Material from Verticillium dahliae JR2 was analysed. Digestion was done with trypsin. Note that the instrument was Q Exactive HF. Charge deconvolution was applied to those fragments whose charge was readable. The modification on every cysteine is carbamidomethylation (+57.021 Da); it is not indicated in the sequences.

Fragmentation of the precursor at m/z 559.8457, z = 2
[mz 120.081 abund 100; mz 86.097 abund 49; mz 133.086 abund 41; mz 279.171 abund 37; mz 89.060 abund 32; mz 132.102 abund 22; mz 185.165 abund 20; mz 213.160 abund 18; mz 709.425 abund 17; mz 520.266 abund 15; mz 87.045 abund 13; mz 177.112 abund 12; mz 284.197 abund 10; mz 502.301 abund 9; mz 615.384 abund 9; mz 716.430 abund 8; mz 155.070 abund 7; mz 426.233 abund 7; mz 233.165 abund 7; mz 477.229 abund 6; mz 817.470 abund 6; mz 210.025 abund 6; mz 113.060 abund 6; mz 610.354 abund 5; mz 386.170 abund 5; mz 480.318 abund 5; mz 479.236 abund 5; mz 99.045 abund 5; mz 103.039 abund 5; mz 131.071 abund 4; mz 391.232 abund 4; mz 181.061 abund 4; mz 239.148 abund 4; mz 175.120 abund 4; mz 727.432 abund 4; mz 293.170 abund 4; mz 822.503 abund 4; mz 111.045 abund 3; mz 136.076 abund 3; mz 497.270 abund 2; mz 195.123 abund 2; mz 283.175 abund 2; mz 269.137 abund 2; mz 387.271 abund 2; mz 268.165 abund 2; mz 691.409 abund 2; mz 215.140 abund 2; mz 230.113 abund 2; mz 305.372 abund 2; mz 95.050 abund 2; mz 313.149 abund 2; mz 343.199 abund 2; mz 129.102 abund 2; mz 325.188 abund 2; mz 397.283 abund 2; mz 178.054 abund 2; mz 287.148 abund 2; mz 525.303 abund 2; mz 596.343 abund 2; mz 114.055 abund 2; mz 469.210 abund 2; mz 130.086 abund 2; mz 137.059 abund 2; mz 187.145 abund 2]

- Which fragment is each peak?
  [(132.10, "y1 +L"), (279.17, "y2 +F"), (213.16, "b2 +VL"), (284.20, "b3 +A"), (397.28, "b4 +L"), (727.43, "b8"), (480.32, "b5-H2O"), (709.43, "b8-H2O"), (822.50, "b9-H2O"), (185.17, "a2"), (187.15, "int(LT-CO)"), (215.14, "int(LT)"), (230.11, "int(TGA)"), (343.20, "int(ALTG)"), (86.10, "imm. L/I"), (120.08, "imm. F")]

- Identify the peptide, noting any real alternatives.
  VLALTGATLFL (confident)

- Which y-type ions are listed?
  y1 and y2.

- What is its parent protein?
  WW domain-containing oxidoreductase (BJF96_g8379, A0AA44WFS7), residues 55 to 65; the same sequence is also encoded elsewhere (other genes: 1).